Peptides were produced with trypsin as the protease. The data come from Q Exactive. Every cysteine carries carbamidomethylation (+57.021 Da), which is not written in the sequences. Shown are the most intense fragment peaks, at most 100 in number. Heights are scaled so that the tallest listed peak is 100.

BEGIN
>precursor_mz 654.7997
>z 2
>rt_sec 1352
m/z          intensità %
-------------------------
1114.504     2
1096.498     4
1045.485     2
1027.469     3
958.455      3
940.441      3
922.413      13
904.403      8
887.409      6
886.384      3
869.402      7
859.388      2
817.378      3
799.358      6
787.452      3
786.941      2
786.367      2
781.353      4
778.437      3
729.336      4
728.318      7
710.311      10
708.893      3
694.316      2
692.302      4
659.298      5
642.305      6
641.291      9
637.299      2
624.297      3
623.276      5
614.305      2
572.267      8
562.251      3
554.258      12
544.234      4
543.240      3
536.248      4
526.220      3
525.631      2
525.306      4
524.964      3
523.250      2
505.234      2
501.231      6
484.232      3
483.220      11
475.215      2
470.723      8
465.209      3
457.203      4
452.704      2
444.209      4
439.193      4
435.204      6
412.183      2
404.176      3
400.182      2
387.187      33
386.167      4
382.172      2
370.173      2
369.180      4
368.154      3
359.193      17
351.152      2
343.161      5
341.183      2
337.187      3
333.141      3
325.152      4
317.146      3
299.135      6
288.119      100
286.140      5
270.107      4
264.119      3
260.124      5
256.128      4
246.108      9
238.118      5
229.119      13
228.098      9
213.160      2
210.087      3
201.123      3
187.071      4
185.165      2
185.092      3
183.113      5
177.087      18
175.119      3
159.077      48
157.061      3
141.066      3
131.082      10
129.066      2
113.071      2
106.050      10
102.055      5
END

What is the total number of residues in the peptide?
15 amino acid residues.

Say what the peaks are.
288.12 = b3; 159.08 = b2; 387.19 = b4; 177.09 = y2; 359.19 = a4; 229.12 = int EV; 922.41 = y11; 106.05 = y1; 131.08 = a2; 246.11 = y3-H2O; 904.40 = y11-H2O; 869.40 = b10-H2O; 642.31 = b7; 887.41 = b10; 501.23 = int PSASGT; 286.14 = int GEV; 102.06 = Imm-E; 260.12 = a3; 343.16 = int PSAS; 238.12 = int PSA-H2O; 256.13 = int PSA; 369.18 = b4-H2O; 187.07 = int GE; 270.11 = b3-H2O; 729.34 = b8; 958.46 = b11; 404.18 = y5-H2O; 201.12 = int EV-CO; 940.44 = b11-H2O; 264.12 = y3; 185.09 = int PS; 1027.47 = b12-H2O; 317.15 = int ASGT; 141.07 = b2-H2O; 562.25 = y7-H2O; 624.30 = b7-H2O; 333.14 = y4-H2O; 1114.50 = b13-H2O; 786.37 = b9; 400.18 = int PSASG; 1045.49 = b12; 351.15 = y4

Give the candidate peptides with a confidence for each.
TGEVPSASGTASSAS (confidence 99%)

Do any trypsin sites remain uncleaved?
None.